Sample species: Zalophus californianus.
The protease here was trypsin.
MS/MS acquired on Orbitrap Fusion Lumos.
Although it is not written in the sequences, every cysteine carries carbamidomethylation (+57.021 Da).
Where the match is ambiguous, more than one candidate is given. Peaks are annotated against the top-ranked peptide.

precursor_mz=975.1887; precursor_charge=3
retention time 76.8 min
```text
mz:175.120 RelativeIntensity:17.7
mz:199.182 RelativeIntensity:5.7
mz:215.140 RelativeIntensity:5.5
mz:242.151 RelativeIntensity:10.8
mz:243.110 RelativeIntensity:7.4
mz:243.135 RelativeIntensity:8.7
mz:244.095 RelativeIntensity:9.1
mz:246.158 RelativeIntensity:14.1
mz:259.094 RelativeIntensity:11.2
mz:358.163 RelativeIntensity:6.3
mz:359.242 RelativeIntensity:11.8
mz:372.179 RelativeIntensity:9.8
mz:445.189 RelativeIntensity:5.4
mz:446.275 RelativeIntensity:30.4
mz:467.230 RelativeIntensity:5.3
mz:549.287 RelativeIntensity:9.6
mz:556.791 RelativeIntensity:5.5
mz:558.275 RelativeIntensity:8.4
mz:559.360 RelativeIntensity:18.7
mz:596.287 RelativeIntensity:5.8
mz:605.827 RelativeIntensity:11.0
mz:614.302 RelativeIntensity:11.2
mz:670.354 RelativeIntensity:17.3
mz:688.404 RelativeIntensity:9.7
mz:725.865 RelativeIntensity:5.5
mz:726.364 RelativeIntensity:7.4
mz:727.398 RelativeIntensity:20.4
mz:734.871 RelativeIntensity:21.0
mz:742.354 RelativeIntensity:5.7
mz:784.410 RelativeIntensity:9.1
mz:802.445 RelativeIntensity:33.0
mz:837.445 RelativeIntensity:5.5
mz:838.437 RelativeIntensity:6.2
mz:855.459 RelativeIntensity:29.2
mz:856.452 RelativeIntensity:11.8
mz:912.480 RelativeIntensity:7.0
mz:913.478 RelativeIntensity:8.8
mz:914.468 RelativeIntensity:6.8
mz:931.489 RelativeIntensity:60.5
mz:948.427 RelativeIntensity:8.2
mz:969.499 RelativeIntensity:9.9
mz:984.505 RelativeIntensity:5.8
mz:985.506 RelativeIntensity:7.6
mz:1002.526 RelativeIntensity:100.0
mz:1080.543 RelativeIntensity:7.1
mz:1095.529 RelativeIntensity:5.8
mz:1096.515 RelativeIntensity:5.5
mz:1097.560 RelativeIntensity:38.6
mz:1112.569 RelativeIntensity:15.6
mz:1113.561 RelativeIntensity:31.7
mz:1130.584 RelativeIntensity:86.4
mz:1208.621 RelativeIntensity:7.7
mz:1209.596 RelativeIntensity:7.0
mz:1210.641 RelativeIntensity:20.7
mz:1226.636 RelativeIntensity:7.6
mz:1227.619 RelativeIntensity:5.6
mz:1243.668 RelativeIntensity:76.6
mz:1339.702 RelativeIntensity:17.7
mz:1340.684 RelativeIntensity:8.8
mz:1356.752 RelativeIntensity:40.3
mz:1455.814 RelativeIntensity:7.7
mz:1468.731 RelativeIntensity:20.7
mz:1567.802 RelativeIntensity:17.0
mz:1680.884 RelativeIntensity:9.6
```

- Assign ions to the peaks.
  y1 (175.120); y2 (246.158); y3 (359.242); y4 (446.275); y5 (559.360); y6 (688.404); y7 (802.445); y8 (931.489); y9 (1002.526); y10 (1130.584); y11 (1243.668); y12 (1356.752); y13 (1455.814); b6 (727.398); b7 (855.459); b8 (912.480); b9 (969.499); b10 (1097.560); b10^2 (549.287); b11 (1210.641); b11^2 (605.827); b12 (1339.702); b12^2 (670.354); b13 (1468.731); b13^2 (734.871); b14 (1567.802); b14^2 (784.410); b15 (1680.884); y8-H2O (913.478); y8-NH3 (914.468); y9-H2O (984.505); y9-NH3 (985.506); y10-H2O (1112.569); y10-NH3 (1113.561); y10-H2O^2 (556.791); y11-NH3 (1226.636); b7-H2O (837.445); b7-NH3 (838.437); b10-NH3 (1080.543); b13-H2O^2 (725.865); b13-NH3^2 (726.364); internal LE-CO (215.140); internal QL (242.151); internal QGG (243.110); internal LE (243.135); internal DQ (244.095); internal EE (259.094); internal LED (358.163); internal LEE (372.179)

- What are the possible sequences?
  KLEDQLQGGQLEEVILQAENELSLAR
Estimated confidence: 0.99

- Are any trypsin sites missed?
  The count is 1, after K1.

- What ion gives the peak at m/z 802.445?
  The signal at m/z 802.445 corresponds to y7, namely the last 7 residues (NELSLAR), charge 1+.

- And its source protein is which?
  NADH dehydrogenase [ubiquinone] 1 alpha subcomplex subunit 5 (LOC113923802, A0A6P9FGY8), residues 111 to 136 (shared; other genes: 3).

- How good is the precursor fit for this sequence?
  Error +4.9 ppm vs. calculated m/z 975.1839.